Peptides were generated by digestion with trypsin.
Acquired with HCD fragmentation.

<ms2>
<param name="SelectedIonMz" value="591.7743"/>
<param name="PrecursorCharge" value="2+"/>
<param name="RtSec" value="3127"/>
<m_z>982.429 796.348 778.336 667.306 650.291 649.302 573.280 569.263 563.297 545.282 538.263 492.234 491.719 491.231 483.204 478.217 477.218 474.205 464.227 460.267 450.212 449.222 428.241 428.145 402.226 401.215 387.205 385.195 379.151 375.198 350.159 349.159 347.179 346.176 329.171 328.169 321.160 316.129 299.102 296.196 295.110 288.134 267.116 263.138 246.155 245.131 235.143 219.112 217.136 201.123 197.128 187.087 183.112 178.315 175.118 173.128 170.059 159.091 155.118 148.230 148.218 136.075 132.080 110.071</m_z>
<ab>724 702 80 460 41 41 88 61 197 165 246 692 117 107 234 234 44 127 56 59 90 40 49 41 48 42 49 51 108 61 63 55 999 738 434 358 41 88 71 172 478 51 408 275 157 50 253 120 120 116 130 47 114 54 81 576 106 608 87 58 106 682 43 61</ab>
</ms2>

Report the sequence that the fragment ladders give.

The precursor m/z of 591.7743 at charge 2+ translates to a neutral mass of 1181.534 Da.

y ladder as read from the C-terminus, with water plus a proton (19.018) as the base:
y1 175.118: +156.100 = R
y2 246.155: +71.037 = A
y3 375.198: +129.043 = E
y4 538.263: +163.065 = Y
y5 667.306: +129.043 = E
y6 796.348: +129.042 = E
y7 982.429: +186.081 = W
Subtract the last y ion from the whole peptide (MH+): 200.11 = a gap that could be L/I + S, or T + V

The b ladder begins at 1.007 (a proton) and is read from the N-terminus:
b2 201.123: +200.116 = a gap that could be L/I + S, or T + V
b3 387.205: +186.082 = W

The steps fix {200.116}WEEYEAR, where a mass stands for residues that they leave open.

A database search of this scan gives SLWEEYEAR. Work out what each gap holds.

SL accounts for the 200.116 gap (calc. 200.116).
The peptide's calculated mass is 1181.535 Da.

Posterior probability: 99%
Peak annotations: [(175.118, "y1"), (246.155, "y2"), (375.198, "y3"), (538.263, "y4"), (667.306, "y5"), (796.348, "y6"), (982.429, "y7"), (491.719, "y7^2+"), (201.123, "b2"), (387.205, "b3"), (649.302, "y5-H2O"), (650.291, "y5-NH3"), (778.336, "y6-H2O"), (483.204, "y7-NH3^2+"), (183.112, "b2-H2O"), (173.128, "a2"), (136.075, "Imm-Y"), (159.091, "Imm-W")]